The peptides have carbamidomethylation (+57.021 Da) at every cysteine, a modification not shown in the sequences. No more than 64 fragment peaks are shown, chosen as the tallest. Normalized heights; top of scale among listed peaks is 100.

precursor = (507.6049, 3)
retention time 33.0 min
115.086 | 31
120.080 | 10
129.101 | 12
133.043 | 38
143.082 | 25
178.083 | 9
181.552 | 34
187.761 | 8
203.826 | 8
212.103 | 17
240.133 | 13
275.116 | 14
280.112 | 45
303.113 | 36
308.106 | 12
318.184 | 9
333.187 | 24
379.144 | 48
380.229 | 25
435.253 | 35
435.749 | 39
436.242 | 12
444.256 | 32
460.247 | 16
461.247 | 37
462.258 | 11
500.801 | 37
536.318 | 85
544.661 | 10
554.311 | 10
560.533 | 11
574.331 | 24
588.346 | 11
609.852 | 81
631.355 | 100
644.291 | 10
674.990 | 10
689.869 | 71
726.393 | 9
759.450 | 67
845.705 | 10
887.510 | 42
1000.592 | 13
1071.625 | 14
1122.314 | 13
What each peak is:
333.187,y3
461.247,y4
574.331,y5
631.355,y6
759.450,y7
380.229,y7(2+)
887.510,y8
444.256,y8(2+)
1000.592,y9
500.801,y9(2+)
1071.625,y10
536.318,y10(2+)
609.852,y11(2+)
689.869,y12(2+)
460.247,y12(3+)
143.082,b2
303.113,b3
435.253,y8-H2O(2+)
435.749,y8-NH3(2+)
115.086,a2
275.116,a3
280.112,CF-CO internal
308.106,CF internal
379.144,ACF internal
120.080,imm F
133.043,imm C(cam)
First choice: AACFAIQKGLQASR - 0.99
Mods: only the fixed ones | Chemical formula: C65H109N21O19S | Calculated monoisotopic mass: 1519.7929 Da | Protein's organism: Homo sapiens | Neutral mass: 1519.793 Da

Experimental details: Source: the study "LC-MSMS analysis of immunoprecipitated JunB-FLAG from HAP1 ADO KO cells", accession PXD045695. Taxon: Homo sapiens. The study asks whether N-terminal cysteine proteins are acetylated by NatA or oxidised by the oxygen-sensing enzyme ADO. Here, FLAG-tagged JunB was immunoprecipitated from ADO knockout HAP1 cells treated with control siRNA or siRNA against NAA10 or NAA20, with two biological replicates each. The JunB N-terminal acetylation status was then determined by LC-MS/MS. Recorded for this sample: strain: HAP1; material: cells; genotype: ADO knockout, transfected with JUNB-FLAG plasmid; health: chronic myelogenous leukemia derived cell line; treatment: non-targeting control siRNA; dose: 25 nM siRNA; medium: IMDM; extract: JUNB-FLAG immunoprecipitation (Flag-Trap), Arg-C digest. Spectra were recorded on Orbitrap Eclipse using HCD fragmentation.